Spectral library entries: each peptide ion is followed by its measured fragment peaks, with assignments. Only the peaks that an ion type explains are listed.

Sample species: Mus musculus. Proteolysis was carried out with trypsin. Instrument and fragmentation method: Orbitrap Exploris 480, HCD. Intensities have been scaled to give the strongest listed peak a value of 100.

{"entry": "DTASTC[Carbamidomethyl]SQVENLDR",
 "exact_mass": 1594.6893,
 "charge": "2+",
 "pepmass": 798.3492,
 "ms2": [[112.087,4,"imm(R-NH3)"],[131.082,4,"internal-AS-CO"],[133.043,12,"imm(C(cam))"],[159.077,5,"internal-AS"],[173.093,6,"internal-TA"],[175.119,70,"y(1)"],[189.087,29,"a(2)"],[198.088,4,"internal-SQ-H2O"],[199.071,76,"b(2)-H2O"],[216.100,5,"internal-SQ"],[217.082,37,"b(2)"],[226.083,4,"internal-EN-H2O"],[228.136,5,"internal-QV"],[244.094,8,"internal-EN"],[262.087,7,"internal-TC[Carbamidomethyl]"],[270.108,72,"b(3)-H2O"],[288.117,17,"b(3)"],[290.145,20,"y(2)"],[331.106,9,"internal-STC[Carbamidomethyl]-H2O"],[349.117,5,"internal-STC[Carbamidomethyl]"],[357.139,16,"b(4)-H2O"],[375.153,12,"b(4)"],[403.233,12,"y(3)"],[458.195,12,"b(5)-H2O"],[475.200,4,"internal-C[Carbamidomethyl]SQV"],[517.273,40,"y(4)"],[560.757,6,"y(9)²⁺"],[628.301,7,"y(5)-H2O"],[646.316,64,"y(5)"],[745.384,59,"y(6)"],[855.432,5,"y(7)-H2O"],[873.447,34,"y(7)"],[942.471,4,"y(8)-H2O"],[943.459,7,"y(8)-NH3"],[960.476,100,"y(8)"],[1120.507,83,"y(9)"],[1221.552,66,"y(10)"],[1308.580,52,"y(11)"],[1379.633,15,"y(12)"]]}
Probability: 99%

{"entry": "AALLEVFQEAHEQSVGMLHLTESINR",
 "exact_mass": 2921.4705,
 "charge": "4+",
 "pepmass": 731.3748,
 "ms2": [[110.071,77,"imm(H)"],[115.086,30,"a(2)"],[120.080,29,"imm(F)"],[143.081,35,"b(2)"],[157.133,8,"internal-AL-CO"],[175.119,13,"y(1)"],[183.112,5,"internal-SI-H2O"],[185.128,8,"internal-AL"],[199.180,34,"internal-LL-CO"],[201.123,20,"internal-SI"],[209.104,4,"internal-AH"],[215.139,14,"internal-LT"],[219.149,8,"internal-VF-CO"],[223.155,9,"internal-LH-CO"],[227.175,22,"internal-LL"],[229.117,11,"internal-EV"],[243.133,35,"internal-LE"],[247.144,4,"internal-VF"],[251.150,14,"internal-LH"],[256.165,85,"b(3)"],[258.108,8,"internal-QE"],[267.108,4,"internal-HE"],[276.134,16,"internal-FQ"],[338.146,6,"internal-EAH"],[341.254,9,"a(4)"],[342.202,12,"internal-LEV"],[356.218,14,"internal-LLE"],[369.249,11,"b(4)"],[375.203,6,"internal-VFQ"],[405.175,9,"internal-FQE"],[485.259,46,"y(8)²⁺"],[489.277,24,"y(4)"],[498.291,9,"b(5)"],[541.802,8,"y(9)²⁺"],[617.641,9,"y(16)³⁺"],[618.317,23,"y(5)"],[635.832,14,"y(11)²⁺"],[641.320,5,"y(17)³⁺"],[684.337,8,"y(18)³⁺"],[719.366,100,"y(6)"],[727.019,7,"y(19)³⁺"],[728.880,10,"y(13)²⁺"],[776.046,37,"y(20)³⁺"],[784.398,9,"y(14)-NH3²⁺"],[792.910,7,"y(14)²⁺"],[809.072,22,"y(21)³⁺"],[832.450,92,"y(7)"],[848.422,6,"y(15)-H2O²⁺"],[852.086,20,"y(22)³⁺"],[857.433,19,"y(15)²⁺"],[889.778,15,"y(23)³⁺"],[925.962,36,"y(16)²⁺"],[961.479,24,"y(17)²⁺"],[969.509,63,"y(8)"],[1016.992,6,"y(18)-H2O²⁺"],[1026.002,21,"y(18)²⁺"],[1081.520,14,"y(19)-NH3²⁺"],[1090.039,11,"y(19)²⁺"],[1163.562,14,"y(20)²⁺"],[1270.655,25,"y(11)"],[1369.713,5,"y(12)"]]}
Probability: 99%